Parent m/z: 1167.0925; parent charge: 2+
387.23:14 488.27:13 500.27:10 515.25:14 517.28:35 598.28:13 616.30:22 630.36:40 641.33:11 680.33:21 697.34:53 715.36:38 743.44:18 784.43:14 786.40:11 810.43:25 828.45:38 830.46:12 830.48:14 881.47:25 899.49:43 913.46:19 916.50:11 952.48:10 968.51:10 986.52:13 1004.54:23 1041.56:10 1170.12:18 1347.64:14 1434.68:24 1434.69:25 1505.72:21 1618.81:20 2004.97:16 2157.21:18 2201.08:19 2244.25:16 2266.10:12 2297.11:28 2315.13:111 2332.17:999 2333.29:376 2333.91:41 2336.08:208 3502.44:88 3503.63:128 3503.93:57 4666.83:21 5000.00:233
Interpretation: TNLADTVLASDNNSSSLLNLDR
ID confidence: 0.99
Other candidates: none found
Modified residues: none
Formula: C95H161N29O39
Calculated mass: 2332.1506 Da
Precursor error: +8.5 ppm
Matched intensity: 17%
Bonds covered: 12 of 21
Observed mass: 2332.170 Da
Order not fixed by the main ion series: T1-L3, A4-D5, D11-N13, N19-R22
Fragment annotation:
387.23 14 ?
488.27 13 ?
500.27 10 ?
515.25 14 b5
517.28 35 y4
598.28 13 b6-H2O
616.30 22 b6
630.36 40 y5
641.33 11 ?
680.33 21 ?
697.34 53 b7-H2O
715.36 38 b7
743.44 18 y6
784.43 14 ?
786.40 11 ?
810.43 25 b8-H2O
828.45 38 b8
830.46 12 ?
830.48 14 y7
881.47 25 b9-H2O
899.49 43 b9
913.46 19 ?
916.50 11 ?
952.48 10 ?
968.51 10 b10-H2O
986.52 13 b10
1004.54 23 y9
1041.56 10 ?
1170.12 18 ?
1347.64 14 y12
1434.68 24 y13
1434.69 25 ?
1505.72 21 y14
1618.81 20 y15
2004.97 16 y19
2157.21 18 ?
2201.08 19 ?
2244.25 16 ?
2266.10 12 ?
2297.11 28 ?
2315.13 111 ?
2332.17 999 ?
2333.29 376 ?
2333.91 41 ?
2336.08 208 ?
3502.44 88 ?
3503.63 128 ?
3503.93 57 ?
4666.83 21 ?
5000.00 233 ?

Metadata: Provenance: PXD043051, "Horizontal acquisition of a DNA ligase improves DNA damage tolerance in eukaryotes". Taxon: Adineta vaga. Sample conditions: material: whole animal soluble protein extract. Peptides were generated by digestion with trypsin. Instrument for these spectra: timsTOF Pro.